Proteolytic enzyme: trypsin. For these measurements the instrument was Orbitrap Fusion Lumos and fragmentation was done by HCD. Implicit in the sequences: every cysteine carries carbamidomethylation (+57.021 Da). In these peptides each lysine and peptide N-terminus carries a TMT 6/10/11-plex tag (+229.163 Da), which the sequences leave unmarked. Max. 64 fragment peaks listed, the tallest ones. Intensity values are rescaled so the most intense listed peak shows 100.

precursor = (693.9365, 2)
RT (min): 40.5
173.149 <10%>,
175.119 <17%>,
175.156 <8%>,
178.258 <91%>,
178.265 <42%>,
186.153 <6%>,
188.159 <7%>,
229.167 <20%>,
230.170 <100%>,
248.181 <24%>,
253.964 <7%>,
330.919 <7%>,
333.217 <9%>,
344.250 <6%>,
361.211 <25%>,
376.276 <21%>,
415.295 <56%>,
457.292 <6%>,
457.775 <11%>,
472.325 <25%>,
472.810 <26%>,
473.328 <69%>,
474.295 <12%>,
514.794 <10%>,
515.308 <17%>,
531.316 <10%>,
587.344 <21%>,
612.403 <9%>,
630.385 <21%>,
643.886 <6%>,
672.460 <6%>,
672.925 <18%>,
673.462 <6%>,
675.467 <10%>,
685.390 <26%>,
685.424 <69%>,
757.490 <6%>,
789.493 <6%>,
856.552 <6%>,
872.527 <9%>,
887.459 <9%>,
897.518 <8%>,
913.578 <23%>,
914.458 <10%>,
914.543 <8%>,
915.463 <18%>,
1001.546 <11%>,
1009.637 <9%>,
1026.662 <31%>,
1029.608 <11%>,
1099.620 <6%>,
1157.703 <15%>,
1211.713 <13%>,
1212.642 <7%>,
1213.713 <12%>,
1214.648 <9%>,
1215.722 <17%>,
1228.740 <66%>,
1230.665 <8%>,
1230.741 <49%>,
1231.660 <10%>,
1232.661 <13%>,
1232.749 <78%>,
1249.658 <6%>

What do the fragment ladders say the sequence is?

The precursor m/z of 693.9365 at charge 2+ translates to a neutral mass of 1385.858 Da.

For the y series, read from the C-terminus and start from water plus a proton (19.018):
y1 376.276: +357.258 = K(+229.16)
y2 473.328: +97.052 = P
y4 757.490: +284.162 = a gap that may be Q + R (this step gives no order)
y5 856.552: +99.062 = V
y6 913.578: +57.026 = G
y7 1026.662: +113.084 = L/I
Gap between the last y ion and the whole peptide (MH+): 360.20 = M with the terminal +229.16

The b series is read from the N-terminus and starts from a proton (1.007):
b1 361.211: +360.204 = M with the terminal +229.16
b2 474.295: +113.084 = L/I
b3 531.316: +57.021 = G
b4 630.385: +99.069 = V
b6 914.543: +284.158 = a gap that may be Q + R (this step gives no order)
Spacing between the final b ion and MH+ minus water: 454.31 = a gap that may be K(+229.16) + P (this step gives no order)

What the steps support is MLGV<gap 284.158>PK; they leave the rest open. Any L could be I.

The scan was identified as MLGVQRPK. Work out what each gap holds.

QR accounts for the 284.158 gap (calc. 284.160).
Whole peptide: calculated 1385.858 Da, measured 1385.858.

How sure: 99%
Peak labels: 230.170 = cleaved tag; 333.217 = a1; 361.211 = b1; 376.276 = y1; 457.292 = y6(2+); 457.775 = b6(2+); 473.328 = y2; 474.295 = b2; 531.316 = b3; 612.403 = y3-NH3; 630.385 = b4; 685.424 = p-NH3(2+); 757.490 = y4; 856.552 = y5; 897.518 = b6-NH3; 913.578 = y6; 914.543 = b6; 1009.637 = y7-NH3; 1026.662 = y7